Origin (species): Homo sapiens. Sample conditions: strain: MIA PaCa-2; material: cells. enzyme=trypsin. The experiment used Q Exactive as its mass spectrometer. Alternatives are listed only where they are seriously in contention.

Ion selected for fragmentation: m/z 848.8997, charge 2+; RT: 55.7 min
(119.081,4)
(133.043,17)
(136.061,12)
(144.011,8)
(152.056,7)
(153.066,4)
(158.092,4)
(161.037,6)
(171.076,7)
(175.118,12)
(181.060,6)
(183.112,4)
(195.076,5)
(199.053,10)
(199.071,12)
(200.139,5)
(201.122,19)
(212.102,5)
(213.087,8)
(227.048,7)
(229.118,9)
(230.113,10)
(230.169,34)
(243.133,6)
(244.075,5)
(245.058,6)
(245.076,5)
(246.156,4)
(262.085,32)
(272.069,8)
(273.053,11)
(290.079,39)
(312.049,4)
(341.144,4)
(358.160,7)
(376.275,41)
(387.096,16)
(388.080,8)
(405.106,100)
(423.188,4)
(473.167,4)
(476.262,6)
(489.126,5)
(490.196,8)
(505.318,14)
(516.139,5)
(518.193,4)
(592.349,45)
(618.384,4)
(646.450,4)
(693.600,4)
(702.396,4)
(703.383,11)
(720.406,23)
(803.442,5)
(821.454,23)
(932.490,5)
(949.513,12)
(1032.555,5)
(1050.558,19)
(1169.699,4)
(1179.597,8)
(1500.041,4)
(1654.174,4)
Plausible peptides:
* C(cam)EDLETQTQSEK(tmt) | 99%
Modified residues: carbamidomethylation on C1 and a TMT 6/10/11-plex tag on K12; Theoretical neutral mass: 1695.7824 Da; Share of listed intensity explained: 72%; Bond coverage: 10 of 11; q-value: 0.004; From protein: Podocalyxin (PODXL, O00592); Residues: 344-355; Measured neutral mass: 1695.785 Da; Residues the ladder does not order: C1-E2
Ion assignments: y1 at 376.275, y2 at 505.318, y3 at 592.349, y4 at 720.406, y5 at 821.454, y6 at 949.513, y7 at 1050.558, y8 at 1179.597, b2 at 290.079, b3 at 405.106, b4 at 518.193, y4-H2O at 702.396, y4-NH3 at 703.383, y5-H2O at 803.442, y6-NH3 at 932.490, y7-H2O at 1032.555, b2-H2O at 272.069, b3-H2O at 387.096, a1 at 133.043, a2 at 262.085, a4 at 490.196, internal DL-CO at 201.122, internal TQ-H2O at 212.102, internal DL at 229.118, internal TQ at 230.113, internal LE at 243.133, internal ED at 245.076, internal EDL at 358.160, cleaved tag at 230.169